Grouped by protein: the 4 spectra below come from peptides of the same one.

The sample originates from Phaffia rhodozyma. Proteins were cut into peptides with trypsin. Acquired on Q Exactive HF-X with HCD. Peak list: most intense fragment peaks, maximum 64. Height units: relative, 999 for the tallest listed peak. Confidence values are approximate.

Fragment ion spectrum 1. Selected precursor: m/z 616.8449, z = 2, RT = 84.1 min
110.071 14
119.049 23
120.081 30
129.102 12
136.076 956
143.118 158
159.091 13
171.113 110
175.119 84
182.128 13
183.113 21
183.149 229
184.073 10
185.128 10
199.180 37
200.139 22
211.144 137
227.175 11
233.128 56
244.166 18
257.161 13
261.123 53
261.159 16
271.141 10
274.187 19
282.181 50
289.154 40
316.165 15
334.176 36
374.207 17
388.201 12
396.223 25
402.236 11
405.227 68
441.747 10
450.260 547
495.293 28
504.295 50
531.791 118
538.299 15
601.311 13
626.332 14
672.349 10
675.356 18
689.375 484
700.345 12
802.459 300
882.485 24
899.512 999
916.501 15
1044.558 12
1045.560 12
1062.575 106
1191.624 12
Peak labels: y1 +R (175.12), y2 +V (274.19), y3 +M (405.23), y4 +V (504.30), y6 +AN (689.38), y7 +L (802.46), y8 +P (899.51), y8++ (450.26), y9 +Y (1062.58), y9++ (531.79), b2 +GI (171.11), b3 +Y (334.18), y2-NH3 (257.16), y3-NH3 (388.20), y5-NH3 (601.31), y6-NH3 (672.35), y8-NH3 (882.49), y8-NH3++ (441.75), b3-H2O (316.17), a2 (143.12), PL-CO internal (183.15), LA internal (185.13), PL internal (211.14), YP-CO internal (233.13), YP internal (261.12), PLA internal (282.18), IYP internal (374.21), PLAN internal (396.22), PLANV internal (495.29), PLANVM internal (626.33), imm(Y) (136.08)
First choice: GIYPLANVMVR
How sure: 99%

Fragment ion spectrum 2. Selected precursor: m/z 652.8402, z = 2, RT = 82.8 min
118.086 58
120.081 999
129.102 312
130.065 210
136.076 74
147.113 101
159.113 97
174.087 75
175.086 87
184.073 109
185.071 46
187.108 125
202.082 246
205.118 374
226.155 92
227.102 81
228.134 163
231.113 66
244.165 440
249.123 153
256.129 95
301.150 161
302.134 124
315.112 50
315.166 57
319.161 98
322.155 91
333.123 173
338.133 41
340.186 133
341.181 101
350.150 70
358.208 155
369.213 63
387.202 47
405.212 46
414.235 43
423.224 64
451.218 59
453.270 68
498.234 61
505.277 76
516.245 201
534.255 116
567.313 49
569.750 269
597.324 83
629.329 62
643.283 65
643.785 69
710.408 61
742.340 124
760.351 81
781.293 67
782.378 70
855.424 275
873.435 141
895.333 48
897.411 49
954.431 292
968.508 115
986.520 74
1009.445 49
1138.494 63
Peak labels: y1 +V (118.09), y2 +S (205.12), y3 +N (319.16), b3 +EFK (405.21), b4 +E (534.26), b6 +PE (760.35), b7 +I (873.44), b8 +L (986.52), y2-H2O (187.11), y3-H2O (301.15), y3-NH3 (302.13), y4-H2O (414.24), b3-H2O (387.20), b4-H2O (516.25), b6-H2O (742.34), b7-H2O (855.42), b8-H2O (968.51), a2 (249.12), NS-CO internal (174.09), NS-H2O internal (184.07), NS internal (202.08), EP internal (227.10), LN internal (228.13), LNS internal (315.17), PEI internal (340.19), PEIL internal (453.27), PEILN internal (567.31), imm(F) (120.08)
First choice: EFKEPEILNSV
How sure: 99%

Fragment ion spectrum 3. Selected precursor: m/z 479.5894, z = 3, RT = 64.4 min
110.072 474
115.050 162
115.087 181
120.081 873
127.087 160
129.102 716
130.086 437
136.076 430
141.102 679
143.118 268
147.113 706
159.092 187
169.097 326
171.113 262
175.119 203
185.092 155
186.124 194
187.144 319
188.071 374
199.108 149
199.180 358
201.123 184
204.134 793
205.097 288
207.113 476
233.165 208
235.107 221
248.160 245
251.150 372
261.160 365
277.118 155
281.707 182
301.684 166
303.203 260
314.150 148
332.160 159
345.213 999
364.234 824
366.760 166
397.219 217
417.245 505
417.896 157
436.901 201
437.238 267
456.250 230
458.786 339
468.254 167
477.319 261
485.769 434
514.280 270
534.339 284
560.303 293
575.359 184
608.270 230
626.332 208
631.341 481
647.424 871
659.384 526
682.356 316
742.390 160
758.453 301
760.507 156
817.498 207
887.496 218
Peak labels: y1 +K (147.11), y2 +G (204.13), y3 +V (303.20), y4 +N (417.25), y5 +K[GG] (659.38), y6 +V (758.45), y7 +E (887.50), b2 +AP (169.10), y1-H2O (129.10), y1-NH3 (130.09), y2-H2O (186.12), a2 (141.10), PSF-H2O internal (314.15), PSF internal (332.16), PSFFE internal (608.27), imm(F) (120.08)
First choice: APSFFEVK[GG]NVGK
How sure: 99%

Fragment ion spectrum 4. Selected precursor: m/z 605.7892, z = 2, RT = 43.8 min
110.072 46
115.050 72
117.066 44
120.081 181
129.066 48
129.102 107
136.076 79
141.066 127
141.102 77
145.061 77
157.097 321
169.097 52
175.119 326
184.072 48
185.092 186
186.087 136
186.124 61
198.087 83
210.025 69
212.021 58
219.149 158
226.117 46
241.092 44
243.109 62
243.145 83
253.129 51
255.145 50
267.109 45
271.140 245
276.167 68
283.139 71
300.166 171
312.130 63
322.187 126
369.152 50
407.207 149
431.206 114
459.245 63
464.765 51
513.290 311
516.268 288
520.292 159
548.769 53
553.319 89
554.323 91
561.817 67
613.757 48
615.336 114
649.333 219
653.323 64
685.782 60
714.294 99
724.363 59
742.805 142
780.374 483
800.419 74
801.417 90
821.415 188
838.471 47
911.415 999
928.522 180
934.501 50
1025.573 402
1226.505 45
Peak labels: y1 +R (175.12), y2 +T (276.17), y3 +M (407.21), y4 +I (520.29), y5 +E (649.33), y6 +M (780.37), y7 +M (911.42), b2 +GK[GG] (300.17), b3 +M (431.21), b2-NH3 (283.14)
First choice: GK[GG]MMEIMTR
How sure: 99%

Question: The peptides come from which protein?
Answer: Small ribosomal subunit protein eS1 (RPS1, A0A0F7SNW6).

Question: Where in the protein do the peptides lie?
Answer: APSFFEVKNVGK (34-45), GKMMEIMTR (166-174), GIYPLANVMVR (203-213), EFKEPEILNSV (248-258).

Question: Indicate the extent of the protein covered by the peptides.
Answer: Out of 258 residues, 43; that is 17%.